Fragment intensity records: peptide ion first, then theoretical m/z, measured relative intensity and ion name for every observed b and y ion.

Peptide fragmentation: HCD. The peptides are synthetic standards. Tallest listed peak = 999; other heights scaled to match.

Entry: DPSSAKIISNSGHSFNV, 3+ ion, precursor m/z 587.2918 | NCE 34
{118.086, 999} "y1"
{213.087, 709} "b2"
{232.129, 307} "y2"
{300.119, 312} "b3"
{350.187, 51} "b7²⁺"
{387.151, 83} "b4"
{458.188, 159} "b5"
{507.267, 63} "b10²⁺"
{586.283, 427} "b6"
{603.289, 72} "y5"
{647.823, 109} "b13²⁺"
{660.310, 116} "y6"
{691.339, 246} "b14²⁺"
{699.367, 333} "b7"
{747.342, 109} "y7"
{764.873, 360} "b15²⁺"
{812.451, 130} "b8"
{821.895, 106} "b16²⁺"
{861.385, 57} "y8"
{948.417, 213} "y9"
{1061.501, 115} "y10"
{1157.580, 80} "b12"
{1174.585, 54} "y11"

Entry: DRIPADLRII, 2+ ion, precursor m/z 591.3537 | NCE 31
{132.102, 25} "y1"
{245.186, 23} "y2"
{272.135, 94} "b2"
{334.672, 8} "b6²⁺"
{385.219, 47} "b3"
{391.214, 7} "b7²⁺"
{399.248, 72} "y7²⁺"
{401.287, 82} "y3"
{455.790, 7} "y8²⁺"
{469.264, 194} "b8²⁺"
{514.371, 999} "y4"
{525.806, 38} "b9²⁺"
{533.840, 506} "y9²⁺"
{553.309, 136} "b5"
{629.398, 19} "y5"
{668.336, 903} "b6"
{700.435, 19} "y6"
{781.420, 28} "b7"
{797.488, 276} "y7"
{910.572, 107} "y8"

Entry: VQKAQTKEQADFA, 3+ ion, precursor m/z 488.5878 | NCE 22
{228.134, 71} "b2"
{237.123, 188} "y2"
{328.690, 3} "b6²⁺"
{352.150, 9} "y3"
{356.229, 10} "b3"
{392.737, 4} "b7²⁺"
{423.187, 4} "y4"
{427.266, 11} "b4"
{457.259, 6} "b8²⁺"
{521.288, 23} "b9²⁺"
{555.325, 27} "b5"
{556.807, 55} "b10²⁺"
{614.320, 999} "b11²⁺"
{618.815, 50} "y11²⁺"
{656.373, 13} "b6"
{682.844, 64} "y12²⁺"
{687.854, 395} "b12²⁺"

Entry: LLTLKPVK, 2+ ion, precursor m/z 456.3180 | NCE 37
{147.113, 307} "y1"
{227.175, 161} "b2"
{246.181, 64} "y2"
{343.234, 999} "y3"
{399.776, 75} "y7²⁺"
{471.329, 208} "y4"
{584.413, 103} "y5"
{685.461, 367} "y6"
{798.545, 61} "y7"

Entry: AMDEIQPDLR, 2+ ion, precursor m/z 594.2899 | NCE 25
{175.119, 46} "y1"
{203.085, 275} "b2"
{288.203, 334} "y2"
{314.674, 6} "y5²⁺"
{318.112, 239} "b3"
{371.216, 26} "y6²⁺"
{403.230, 29} "y3"
{435.738, 6} "y7²⁺"
{447.154, 388} "b4"
{493.251, 41} "y8²⁺"
{500.283, 999} "y4"
{558.771, 47} "y9²⁺"
{560.238, 195} "b5"
{628.341, 779} "y5"
{688.297, 114} "b6"
{741.425, 364} "y6"
{785.350, 2} "b7"
{870.468, 164} "y7"
{900.377, 7} "b8"
{985.495, 641} "y8"
{1013.461, 5} "b9"
{1116.535, 7} "y9"

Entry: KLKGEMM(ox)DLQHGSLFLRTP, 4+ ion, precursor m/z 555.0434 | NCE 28
{116.071, 229} "y1"
{242.186, 365} "b2"
{317.190, 194} "y5²⁺"
{344.197, 69} "b6²⁺"
{373.219, 257} "y3"
{417.714, 77} "b7²⁺"
{443.221, 235} "b11³⁺"
{462.229, 346} "b12³⁺"
{475.228, 201} "b8²⁺"
{486.303, 806} "y4"
{491.239, 592} "b13³⁺"
{514.288, 425} "y9²⁺"
{528.934, 91} "b14³⁺"
{531.770, 174} "b9²⁺"
{595.799, 163} "b10²⁺"
{633.372, 999} "y5"
{634.859, 318} "y11²⁺"
{659.329, 255} "y17³⁺"
{664.328, 164} "b11²⁺"
{692.373, 687} "y12²⁺"
{697.024, 597} "y18³⁺"
{701.368, 176} "b18³⁺"
{736.355, 175} "b13²⁺"
{746.456, 293} "y6"
{765.890, 361} "y13²⁺"
{792.897, 232} "b14²⁺"
{831.411, 143} "y14²⁺"
{833.488, 312} "y7"
{890.509, 462} "y8"
{924.443, 168} "y16²⁺"

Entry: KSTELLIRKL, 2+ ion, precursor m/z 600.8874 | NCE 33
{132.102, 27} "y1"
{216.134, 100} "b2"
{260.197, 76} "y2"
{416.298, 128} "y3"
{446.225, 50} "b4"
{493.324, 77} "y8²⁺"
{529.382, 223} "y4"
{535.340, 115} "b9²⁺"
{536.840, 53} "y9²⁺"
{642.466, 310} "y5"
{755.550, 390} "y6"
{884.593, 279} "y7"
{985.640, 617} "y8"
{1072.672, 999} "y9"